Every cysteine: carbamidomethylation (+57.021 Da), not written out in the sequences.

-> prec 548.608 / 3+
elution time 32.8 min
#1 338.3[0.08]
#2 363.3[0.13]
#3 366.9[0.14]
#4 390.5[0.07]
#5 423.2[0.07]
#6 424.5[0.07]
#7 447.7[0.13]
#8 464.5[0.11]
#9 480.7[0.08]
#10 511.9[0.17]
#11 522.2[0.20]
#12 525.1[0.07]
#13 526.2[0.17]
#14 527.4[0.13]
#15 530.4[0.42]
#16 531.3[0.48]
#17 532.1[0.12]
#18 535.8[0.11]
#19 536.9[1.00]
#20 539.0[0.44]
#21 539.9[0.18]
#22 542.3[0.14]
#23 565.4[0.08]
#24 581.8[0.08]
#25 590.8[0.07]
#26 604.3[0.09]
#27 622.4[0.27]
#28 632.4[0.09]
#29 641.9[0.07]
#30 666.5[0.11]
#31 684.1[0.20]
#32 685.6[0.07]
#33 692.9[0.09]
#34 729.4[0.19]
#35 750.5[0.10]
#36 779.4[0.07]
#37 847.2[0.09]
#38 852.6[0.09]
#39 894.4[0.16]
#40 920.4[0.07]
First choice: MKYVGSIDQGTTSTR (99%)
Elemental formula: C68H114N20O25S
Backbone bonds with an ion: 10 of 14
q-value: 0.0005
Residues the ladder does not order: M1-K2, G5-S6, S13-R15
Peaks accounted for: 363.3 = y3; 366.9 = y7-H2O 2+; 390.5 = b7 2+; 423.2 = b3; 424.5 = y8-H2O 2+; 464.5 = y4; 511.9 = b9 2+; 522.2 = b4; 531.3 = b10-H2O 2+; 565.4 = y5; 581.8 = b11-H2O 2+; 590.8 = b11 2+; 604.3 = y6-H2O; 622.4 = y6; 632.4 = b12-H2O 2+; 666.5 = b6; 684.1 = y13-H2O 2+; 692.9 = y13 2+; 750.5 = y7; 779.4 = b7; 894.4 = b8

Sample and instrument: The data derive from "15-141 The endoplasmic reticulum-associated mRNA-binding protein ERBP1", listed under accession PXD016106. The sample under study is from Trypanosoma brucei. Experimental condition: material: bloodstream-form cells, affinity-purified protein complexes; extract: tandem affinity purification eluate. Proteolytic enzyme: trypsin. Tandem mass spectra were obtained on LTQ Orbitrap by means of CID fragmentation. Expect fragment mass errors of up to 0.5 m/z.